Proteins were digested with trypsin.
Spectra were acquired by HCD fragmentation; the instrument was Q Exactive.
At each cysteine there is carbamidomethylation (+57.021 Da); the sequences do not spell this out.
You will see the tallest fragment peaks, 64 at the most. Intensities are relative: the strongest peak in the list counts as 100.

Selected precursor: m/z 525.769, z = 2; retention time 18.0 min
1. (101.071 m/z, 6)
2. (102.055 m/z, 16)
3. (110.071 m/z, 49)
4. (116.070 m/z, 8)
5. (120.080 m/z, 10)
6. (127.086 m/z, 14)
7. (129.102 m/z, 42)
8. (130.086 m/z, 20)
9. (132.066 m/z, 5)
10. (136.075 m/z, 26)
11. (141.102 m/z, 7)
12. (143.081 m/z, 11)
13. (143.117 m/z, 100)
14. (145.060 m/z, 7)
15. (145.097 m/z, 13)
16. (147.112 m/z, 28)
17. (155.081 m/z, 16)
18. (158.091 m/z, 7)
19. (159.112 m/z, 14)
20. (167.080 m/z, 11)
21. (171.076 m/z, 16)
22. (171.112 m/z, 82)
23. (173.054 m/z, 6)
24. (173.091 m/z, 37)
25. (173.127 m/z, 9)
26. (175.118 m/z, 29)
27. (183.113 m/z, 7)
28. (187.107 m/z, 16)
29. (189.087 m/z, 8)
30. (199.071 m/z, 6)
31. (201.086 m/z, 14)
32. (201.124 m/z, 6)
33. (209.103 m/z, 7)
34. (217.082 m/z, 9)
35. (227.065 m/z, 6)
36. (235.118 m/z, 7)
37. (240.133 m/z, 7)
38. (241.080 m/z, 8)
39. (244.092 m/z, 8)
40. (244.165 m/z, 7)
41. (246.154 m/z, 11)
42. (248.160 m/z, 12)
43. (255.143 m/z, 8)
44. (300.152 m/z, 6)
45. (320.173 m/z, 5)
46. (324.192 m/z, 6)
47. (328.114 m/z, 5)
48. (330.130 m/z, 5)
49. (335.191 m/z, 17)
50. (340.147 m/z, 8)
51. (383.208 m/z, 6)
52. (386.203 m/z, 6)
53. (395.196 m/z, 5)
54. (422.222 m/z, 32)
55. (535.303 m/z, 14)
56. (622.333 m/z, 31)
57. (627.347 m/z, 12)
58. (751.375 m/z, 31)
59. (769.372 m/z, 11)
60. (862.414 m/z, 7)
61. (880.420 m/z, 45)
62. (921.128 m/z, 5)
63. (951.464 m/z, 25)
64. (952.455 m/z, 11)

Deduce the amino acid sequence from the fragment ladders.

The 2+ precursor ion, m/z 525.769, has neutral mass 1049.523 Da.

Take water plus a proton (19.018) as the start and read the y series from the C-terminus:
y1 147.112: +128.094 = K
y2 248.160: +101.048 = T
y3 335.191: +87.031 = S
y4 422.222: +87.031 = S
y5 535.303: +113.081 = L/I
y6 622.333: +87.030 = S
y7 751.375: +129.042 = E
y8 880.420: +129.045 = E
y9 951.464: +71.044 = A
Whole peptide (MH+) minus the last y ion: 99.07 = V

The b ions, taken from the N-terminus, build up from a proton (1.007):
b2 171.112: +170.105 = possibly A + V, or G + L/I (order not shown)
b3 300.152: +129.040 = E

Result: VAEESLSSTK, 1049.524 Da (calculated). Telling L from I takes more than these masses.

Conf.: 0.99
Peak identities:
imm(E) 102.055
y(1)-H2O 129.102
y(1)-NH3 130.086
a(2) 143.117
y(1) 147.112
internal ST-H2O 171.076
b(2) 171.112
internal AE-CO 173.091
internal SL-CO 173.127
internal SL-H2O 183.113
internal ST 189.087
internal ES-H2O 199.071
internal AE 201.086
internal SL 201.124
internal ES 217.082
y(2) 248.160
b(3) 300.152
y(3) 335.191
y(4) 422.222
y(5) 535.303
y(6) 622.333
y(7) 751.375
y(8)-H2O 862.414
y(8) 880.420
y(9) 951.464